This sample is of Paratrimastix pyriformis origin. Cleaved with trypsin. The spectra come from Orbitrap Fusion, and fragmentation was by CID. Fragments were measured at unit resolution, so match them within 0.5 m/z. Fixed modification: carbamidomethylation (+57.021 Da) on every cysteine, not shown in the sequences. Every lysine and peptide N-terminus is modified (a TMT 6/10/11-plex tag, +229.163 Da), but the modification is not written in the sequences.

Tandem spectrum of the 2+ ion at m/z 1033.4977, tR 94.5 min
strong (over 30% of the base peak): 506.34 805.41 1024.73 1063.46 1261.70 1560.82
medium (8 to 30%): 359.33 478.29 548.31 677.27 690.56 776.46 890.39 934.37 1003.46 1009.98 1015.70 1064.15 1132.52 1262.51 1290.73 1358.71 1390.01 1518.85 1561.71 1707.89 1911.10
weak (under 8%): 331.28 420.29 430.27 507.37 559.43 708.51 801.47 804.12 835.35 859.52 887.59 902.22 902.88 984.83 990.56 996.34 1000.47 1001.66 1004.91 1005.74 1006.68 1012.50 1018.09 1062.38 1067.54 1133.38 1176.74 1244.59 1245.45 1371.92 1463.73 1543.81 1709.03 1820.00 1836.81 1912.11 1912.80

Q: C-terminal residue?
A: It is arginine (R).

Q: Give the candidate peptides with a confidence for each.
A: EFPSDEELNVEQASSR - 0.99

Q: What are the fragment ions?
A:
  359.33 b1
  420.29 y4
  478.29 a2
  506.34 b2
  507.37 b2 isotope
  548.31 y5
  677.27 y6
  690.56 b4
  776.46 y7
  805.41 b5
  890.39 y8
  934.37 b6
  1003.46 y9
  1024.73 prec-H2O^2+
  1063.46 b7
  1132.52 y10
  1133.38 y10 isotope
  1176.74 b8
  1244.59 y11-NH3
  1245.45 y11-NH3 isotope
  1261.70 y11
  1262.51 y11 isotope
  1290.73 b9
  1358.71 y12-H2O
  1371.92 b10-H2O
  1390.01 b10
  1463.73 y13
  1518.85 b11
  1543.81 y14-NH3
  1560.82 y14
  1561.71 y14 isotope
  1707.89 y15
  1709.03 y15 isotope